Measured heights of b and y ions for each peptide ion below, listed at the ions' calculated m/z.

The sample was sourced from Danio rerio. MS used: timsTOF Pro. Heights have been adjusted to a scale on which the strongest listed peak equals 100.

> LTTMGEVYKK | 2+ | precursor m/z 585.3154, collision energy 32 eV
Masse 1056.539, Int. 7 "y9"
Masse 955.492, Int. 18 "y8"
Masse 854.444, Int. 39 "y7"
Masse 732.360, Int. 15 "b7"
Masse 723.404, Int. 40 "y6"
Masse 666.382, Int. 39 "y5"
Masse 537.340, Int. 27 "y4"
Masse 504.249, Int. 7 "b5"
Masse 438.271, Int. 63 "y3"
Masse 316.187, Int. 30 "b3"
Masse 275.208, Int. 100 "y2"

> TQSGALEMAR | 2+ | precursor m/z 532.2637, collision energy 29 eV
Masse 834.414, Int. 100 "y8"
Masse 747.382, Int. 50 "y7"
Masse 690.360, Int. 37 "y6"
Masse 687.331, Int. 19 "b7"
Masse 619.323, Int. 78 "y5"
Masse 558.288, Int. 19 "b6"
Masse 506.239, Int. 99 "y4"
Masse 445.204, Int. 14 "b5"
Masse 377.197, Int. 20 "y3"
Masse 374.167, Int. 14 "b4"
Masse 317.146, Int. 41 "b3"
Masse 246.156, Int. 47 "y2"
Masse 230.114, Int. 28 "b2"

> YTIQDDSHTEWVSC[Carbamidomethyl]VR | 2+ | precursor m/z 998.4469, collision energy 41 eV
Masse 1490.633, Int. 27 "y12"
Masse 1375.606, Int. 9 "y11"
Masse 1260.579, Int. 9 "y10"
Masse 1190.496, Int. 35 "b10"
Masse 1173.547, Int. 10 "y9"
Masse 1061.453, Int. 42 "b9"
Masse 1036.488, Int. 35 "y8"
Masse 960.406, Int. 21 "b8"
Masse 935.440, Int. 25 "y7"
Masse 806.398, Int. 42 "y6"
Masse 736.315, Int. 76 "b6"
Masse 621.288, Int. 42 "b5"
Masse 620.318, Int. 43 "y5"
Masse 521.250, Int. 85 "y4"
Masse 506.261, Int. 23 "b4"
Masse 434.218, Int. 83 "y3"
Masse 378.202, Int. 10 "b3"
Masse 274.187, Int. 32 "y2"
Masse 265.118, Int. 100 "b2"

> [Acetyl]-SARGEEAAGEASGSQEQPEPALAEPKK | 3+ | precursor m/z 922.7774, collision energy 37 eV
Masse 1687.715, Int. 20 "b17"
Masse 1430.614, Int. 9 "b15"
Masse 1215.524, Int. 9 "b13"
Masse 1207.668, Int. 23 "y11"
Masse 1158.502, Int. 8 "b12"
Masse 1079.609, Int. 10 "y10"
Masse 1071.470, Int. 8 "b11"
Masse 1048.019, Int. 40 "y21²⁺"
Masse 1000.433, Int. 21 "b10"
Masse 976.982, Int. 38 "y19²⁺"
Masse 957.409, Int. 22 "b19²⁺"
Masse 948.471, Int. 34 "y18²⁺"
Masse 892.888, Int. 38 "b18²⁺"
Masse 883.950, Int. 39 "y17²⁺"
Masse 871.390, Int. 36 "b9"
Masse 853.514, Int. 36 "y8"
Masse 844.361, Int. 37 "b17²⁺"
Masse 814.369, Int. 56 "b8"
Masse 780.332, Int. 35 "b16²⁺"
Masse 756.461, Int. 8 "y7"
Masse 743.332, Int. 21 "b7"
Masse 732.888, Int. 26 "y13²⁺"
Masse 685.424, Int. 9 "y6"
Masse 672.295, Int. 32 "b6"
Masse 668.859, Int. 40 "y12²⁺"
Masse 608.265, Int. 100 "b13²⁺"
Masse 604.338, Int. 59 "y11²⁺"
Masse 572.340, Int. 9 "y5"
Masse 543.252, Int. 37 "b5"
Masse 540.308, Int. 42 "y10²⁺"
Masse 536.239, Int. 26 "b11²⁺"
Masse 501.303, Int. 37 "y4"
Masse 500.720, Int. 38 "b10²⁺"
Masse 436.199, Int. 53 "b9²⁺"
Masse 427.261, Int. 31 "y8²⁺"
Masse 407.688, Int. 21 "b8²⁺"
Masse 372.261, Int. 82 "y3"
Masse 357.188, Int. 8 "b3"

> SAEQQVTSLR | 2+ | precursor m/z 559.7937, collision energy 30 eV
Masse 960.511, Int. 6 "y8"
Masse 831.468, Int. 9 "y7"
Masse 831.384, Int. 23 "b8"
Masse 744.352, Int. 14 "b7"
Masse 703.410, Int. 46 "y6"
Masse 575.351, Int. 50 "y5"
Masse 544.236, Int. 15 "b5"
Masse 476.283, Int. 100 "y4"
Masse 416.178, Int. 25 "b4"
Masse 375.235, Int. 43 "y3"
Masse 288.203, Int. 21 "y2"
Masse 288.119, Int. 40 "b3"

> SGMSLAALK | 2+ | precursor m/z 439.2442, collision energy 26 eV
Masse 790.449, Int. 10 "y8"
Masse 733.428, Int. 38 "y7"
Masse 618.292, Int. 12 "b7"
Masse 602.387, Int. 100 "y6"
Masse 515.355, Int. 37 "y5"
Masse 476.217, Int. 12 "b5"
Masse 402.271, Int. 91 "y4"
Masse 363.133, Int. 23 "b4"
Masse 331.234, Int. 42 "y3"
Masse 276.101, Int. 19 "b3"
Masse 260.197, Int. 25 "y2"

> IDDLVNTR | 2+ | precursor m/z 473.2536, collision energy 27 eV
Masse 832.416, Int. 100 "y7"
Masse 771.388, Int. 10 "b7"
Masse 717.389, Int. 39 "y6"
Masse 602.362, Int. 60 "y5"
Masse 556.298, Int. 2 "b5"
Masse 489.278, Int. 50 "y4"
Masse 457.229, Int. 9 "b4"
Masse 390.210, Int. 28 "y3"
Masse 344.145, Int. 35 "b3"
Masse 276.167, Int. 9 "y2"
Masse 229.118, Int. 5 "b2"

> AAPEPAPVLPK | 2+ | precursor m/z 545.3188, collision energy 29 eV
Masse 947.556, Int. 26 "y9"
Masse 943.525, Int. 12 "b10"
Masse 850.503, Int. 25 "y8"
Masse 846.472, Int. 5 "b9"
Masse 721.461, Int. 100 "y7"
Masse 624.408, Int. 14 "y6"
Masse 553.371, Int. 42 "y5"
Masse 537.267, Int. 19 "b6"
Masse 456.318, Int. 15 "y4"
Masse 369.177, Int. 23 "b4"
Masse 357.250, Int. 14 "y3"
Masse 244.166, Int. 12 "y2"
Masse 240.134, Int. 10 "b3"

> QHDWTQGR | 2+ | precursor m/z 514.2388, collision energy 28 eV
Masse 899.412, Int. 7 "y7"
Masse 853.359, Int. 2 "b7"
Masse 762.353, Int. 100 "y6"
Masse 647.326, Int. 62 "y5"
Masse 461.247, Int. 13 "y4"
Masse 381.152, Int. 15 "b3"
Masse 360.199, Int. 14 "y3"
Masse 266.125, Int. 16 "b2"
Masse 232.140, Int. 2 "y2"

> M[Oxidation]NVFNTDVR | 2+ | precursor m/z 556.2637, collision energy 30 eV
Masse 964.485, Int. 1 "y8"
Masse 937.408, Int. 4 "b8"
Masse 850.442, Int. 20 "y7"
Masse 838.340, Int. 7 "b7"
Masse 751.373, Int. 100 "y6"
Masse 723.313, Int. 4 "b6"
Masse 604.305, Int. 30 "y5"
Masse 508.222, Int. 4 "b4"
Masse 490.262, Int. 21 "y4"
Masse 389.214, Int. 12 "y3"
Masse 361.154, Int. 25 "b3"
Masse 274.187, Int. 34 "y2"
Masse 262.086, Int. 15 "b2"